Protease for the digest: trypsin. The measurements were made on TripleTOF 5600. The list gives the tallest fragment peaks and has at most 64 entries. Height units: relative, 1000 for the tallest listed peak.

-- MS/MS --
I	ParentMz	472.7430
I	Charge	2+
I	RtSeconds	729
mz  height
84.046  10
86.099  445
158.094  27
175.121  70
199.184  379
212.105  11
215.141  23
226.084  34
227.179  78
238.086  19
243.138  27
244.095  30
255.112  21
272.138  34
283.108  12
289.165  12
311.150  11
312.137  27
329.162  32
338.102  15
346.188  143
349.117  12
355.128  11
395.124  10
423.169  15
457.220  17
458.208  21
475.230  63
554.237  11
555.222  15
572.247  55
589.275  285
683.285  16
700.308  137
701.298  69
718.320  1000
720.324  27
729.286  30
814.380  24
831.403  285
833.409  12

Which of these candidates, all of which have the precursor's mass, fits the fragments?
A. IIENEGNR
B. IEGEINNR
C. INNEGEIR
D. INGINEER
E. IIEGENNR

Final answer: A, IIENEGNR. For the b and y ions, the match counts are 8 for A, 4 for B, 2 for C, 2 for D and 6 for E.

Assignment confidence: 0.99
Peak annotations:
- y1, 175.121
- y2, 289.165
- y3, 346.188
- y4, 475.230
- y5, 589.275
- y6, 718.320
- y7, 831.403
- b2, 227.179
- y1-NH3, 158.094
- y2-NH3, 272.138
- y3-NH3, 329.162
- y4-H2O, 457.220
- y4-NH3, 458.208
- y5-NH3, 572.247
- y6-H2O, 700.308
- y6-NH3, 701.298
- y7-NH3, 814.380
- a2, 199.184
- int IE-CO, 215.141
- int EN-H2O, 226.084
- int IE, 243.138
- int EN, 244.095
- imm(E-H2O), 84.046
- imm(L/I), 86.099